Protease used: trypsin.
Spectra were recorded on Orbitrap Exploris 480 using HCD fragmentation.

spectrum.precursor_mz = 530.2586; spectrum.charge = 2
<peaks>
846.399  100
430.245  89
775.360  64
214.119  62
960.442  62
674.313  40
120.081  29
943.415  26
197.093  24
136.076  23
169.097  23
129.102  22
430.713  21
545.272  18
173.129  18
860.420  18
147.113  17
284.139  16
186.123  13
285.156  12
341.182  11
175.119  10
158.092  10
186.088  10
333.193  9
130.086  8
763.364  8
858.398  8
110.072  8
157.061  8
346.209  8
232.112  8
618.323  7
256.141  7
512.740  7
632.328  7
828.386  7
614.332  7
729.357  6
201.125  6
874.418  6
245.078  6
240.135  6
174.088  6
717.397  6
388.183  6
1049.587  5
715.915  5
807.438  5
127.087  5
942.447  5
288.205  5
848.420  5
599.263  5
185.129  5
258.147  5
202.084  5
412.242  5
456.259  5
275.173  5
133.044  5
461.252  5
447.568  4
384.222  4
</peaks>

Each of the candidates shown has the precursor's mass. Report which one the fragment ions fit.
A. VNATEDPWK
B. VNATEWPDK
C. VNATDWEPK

The answer is VNATEDPWK, option A. Count the b and y ions that match: 11 for A, 9 for B and 8 for C.

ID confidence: 99%
Annotation:
y1-H2O 129.102
y1-NH3 130.086
y1 147.113
int. NA-CO 158.092
int. NA 186.088
a2 186.123
b2-NH3 197.093
b2 214.119
int. ED 245.078
int. PW 284.139
b3 285.156
y2 333.193
y6 2+ 388.183
y3 430.245
y4 545.272
y5 674.313
y6 775.360
y7-H2O 828.386
y7 846.399
y8-NH3 943.415
y8 960.442